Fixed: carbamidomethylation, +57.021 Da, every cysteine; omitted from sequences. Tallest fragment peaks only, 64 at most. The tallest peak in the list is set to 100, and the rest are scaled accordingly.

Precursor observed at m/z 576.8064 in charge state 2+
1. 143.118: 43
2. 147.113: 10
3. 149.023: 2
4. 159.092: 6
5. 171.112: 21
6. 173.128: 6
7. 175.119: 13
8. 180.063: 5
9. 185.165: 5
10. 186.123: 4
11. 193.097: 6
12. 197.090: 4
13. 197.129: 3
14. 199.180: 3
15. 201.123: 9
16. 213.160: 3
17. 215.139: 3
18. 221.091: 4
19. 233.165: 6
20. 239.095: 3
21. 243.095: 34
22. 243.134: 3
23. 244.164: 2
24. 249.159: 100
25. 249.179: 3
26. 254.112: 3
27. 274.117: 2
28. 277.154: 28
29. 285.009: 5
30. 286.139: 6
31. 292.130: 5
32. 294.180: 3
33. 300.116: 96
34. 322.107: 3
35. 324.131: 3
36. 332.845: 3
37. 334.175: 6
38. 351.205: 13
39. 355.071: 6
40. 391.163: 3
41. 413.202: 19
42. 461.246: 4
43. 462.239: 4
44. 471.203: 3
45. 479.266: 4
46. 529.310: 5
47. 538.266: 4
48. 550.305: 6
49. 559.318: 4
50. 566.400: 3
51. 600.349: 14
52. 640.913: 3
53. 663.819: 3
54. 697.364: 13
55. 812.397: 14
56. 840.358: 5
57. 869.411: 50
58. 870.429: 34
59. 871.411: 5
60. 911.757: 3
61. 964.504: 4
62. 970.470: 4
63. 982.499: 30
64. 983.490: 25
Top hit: AVIGDFAQGFK
How sure: almost certain
Molecular formula: C54H81N13O15
Precursor error: +0.6 ppm
Matched intensity: 34%
Cleavages seen: 9 of 10
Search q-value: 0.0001
Measured neutral mass: 1151.598 Da
Annotation:
869.411  y8
143.118  a2
982.499  y9
277.154  y2-NH3
171.112  b2
812.397  y7
697.364  y6
351.205  y3
147.113  y1
334.175  y3-NH3
550.305  y5
286.139  internal IGD
964.504  y9-H2O
462.239  y4-NH3
479.266  y4
391.163  internal GDFA
294.180  y2

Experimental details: Sample conditions: organism: Bdellovibrio bacteriovorus; material: cells; extract: whole cell extract; method: Q Exactive, HCD, 120 min gradient. The peptides come from proteins digested with trypsin. Fragmentation used: HCD.